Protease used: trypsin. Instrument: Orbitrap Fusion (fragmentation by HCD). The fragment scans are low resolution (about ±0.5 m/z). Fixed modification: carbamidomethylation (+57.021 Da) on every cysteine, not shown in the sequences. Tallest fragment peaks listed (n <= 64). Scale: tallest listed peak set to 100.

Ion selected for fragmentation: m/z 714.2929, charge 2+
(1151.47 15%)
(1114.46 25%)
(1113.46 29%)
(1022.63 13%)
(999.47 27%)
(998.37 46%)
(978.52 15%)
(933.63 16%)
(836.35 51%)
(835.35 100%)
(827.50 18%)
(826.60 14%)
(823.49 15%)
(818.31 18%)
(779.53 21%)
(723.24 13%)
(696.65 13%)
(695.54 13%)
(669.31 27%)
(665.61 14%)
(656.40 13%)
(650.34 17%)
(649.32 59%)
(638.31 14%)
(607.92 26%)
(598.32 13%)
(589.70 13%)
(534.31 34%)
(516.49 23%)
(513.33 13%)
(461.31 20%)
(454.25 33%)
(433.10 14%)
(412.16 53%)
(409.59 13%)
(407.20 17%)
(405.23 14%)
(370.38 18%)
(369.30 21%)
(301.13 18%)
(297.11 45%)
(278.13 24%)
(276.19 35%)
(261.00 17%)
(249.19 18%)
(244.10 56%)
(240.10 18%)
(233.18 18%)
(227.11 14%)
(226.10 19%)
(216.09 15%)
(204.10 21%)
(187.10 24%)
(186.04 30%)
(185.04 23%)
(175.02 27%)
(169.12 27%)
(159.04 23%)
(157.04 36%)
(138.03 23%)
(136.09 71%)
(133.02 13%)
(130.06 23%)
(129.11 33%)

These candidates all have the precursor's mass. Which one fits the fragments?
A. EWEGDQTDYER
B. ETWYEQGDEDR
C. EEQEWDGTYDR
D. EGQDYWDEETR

(D)
Matches among the b and y ions: 2 for A, 3 for B, 3 for C and 10 for D.

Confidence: almost certain
Peak assignments:
| m/z | ion |
|---|---|
| 136.09 | Imm-Y |
| 157.04 | y_1-18 |
| 169.12 | b_2-18 |
| 175.02 | y_1 |
| 187.10 | b_2 |
| 276.19 | y_2 |
| 297.11 | b_3-18 |
| 405.23 | y_3 |
| 412.16 | b_4-18 |
| 534.31 | y_4 |
| 649.32 | y_5 |
| 650.34 | y_5 isotope |
| 818.31 | y_6-17 |
| 835.35 | y_6 |
| 836.35 | y_6 isotope |
| 998.37 | y_7 |
| 999.47 | y_7 isotope |
| 1113.46 | y_8 |
| 1114.46 | y_8 isotope |